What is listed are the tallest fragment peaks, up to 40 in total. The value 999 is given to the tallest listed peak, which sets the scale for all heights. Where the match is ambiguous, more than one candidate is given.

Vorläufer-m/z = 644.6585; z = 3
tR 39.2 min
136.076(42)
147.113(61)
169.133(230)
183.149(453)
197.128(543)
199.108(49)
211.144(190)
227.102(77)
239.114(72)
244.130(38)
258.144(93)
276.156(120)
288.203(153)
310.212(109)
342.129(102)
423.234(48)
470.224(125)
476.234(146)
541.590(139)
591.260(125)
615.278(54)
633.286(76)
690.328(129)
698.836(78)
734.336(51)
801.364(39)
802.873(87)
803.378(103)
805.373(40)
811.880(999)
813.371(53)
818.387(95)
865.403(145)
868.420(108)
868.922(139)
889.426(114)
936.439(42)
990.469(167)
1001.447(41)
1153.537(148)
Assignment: VPIPEDKYTAQVDAEEK, probability 99%
Modified residues: none
Theoretical neutral mass: 1930.9524 Da
Mass error: +0.7 ppm
Share of listed intensity explained: 88%
Backbone bonds with an ion: 12 of 16
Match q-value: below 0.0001
From protein: ATP synthase peripheral stalk subunit d, mitochondrial (ATP5PD, P13620)
Residues: 79-95
Order not fixed by the main ion series: V1-P2, P4-E5, D6-K7, A14-E15
Peak annotations:
| m/z | ion |
|---|---|
| 136.076 | Imm-Y |
| 147.113 | y1 |
| 169.133 | a2 |
| 183.149 | internal-PI-28 |
| 197.128 | b2 |
| 199.108 | internal-PE-28 |
| 211.144 | internal-PI |
| 227.102 | internal-PE |
| 244.130 | internal-DK |
| 258.144 | y2-18 |
| 276.156 | y2 |
| 310.212 | b3 |
| 342.129 | internal-PED |
| 470.224 | internal-PEDK |
| 476.234 | y4 |
| 541.590 | y14(3+) |
| 591.260 | y5 |
| 633.286 | internal-PEDKY |
| 690.328 | y6 |
| 698.836 | y12(2+) |
| 734.336 | internal-PEDKYT |
| 801.364 | y7-17 |
| 802.873 | y14-18(2+) |
| 803.378 | y14-18(2+)+i |
| 811.880 | y14(2+) |
| 818.387 | y7 |
| 868.420 | y15(2+) |
| 868.922 | y15(2+)+i |
| 889.426 | y8 |
| 990.469 | y9 |
| 1153.537 | y10 |

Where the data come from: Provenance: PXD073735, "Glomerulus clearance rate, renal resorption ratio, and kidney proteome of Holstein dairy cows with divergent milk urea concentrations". The origin of the sample is Bos taurus. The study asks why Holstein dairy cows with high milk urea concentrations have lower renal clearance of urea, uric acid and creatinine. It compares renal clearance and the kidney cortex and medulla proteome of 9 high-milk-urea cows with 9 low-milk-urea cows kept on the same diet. Conditions of this sample: strain: German Holstein; material: kidney cortex and medulla; medium: total mixed ration, 15% crude protein. Proteins were subjected to digestion with trypsin. The instrument in this experiment was Q Exactive HF.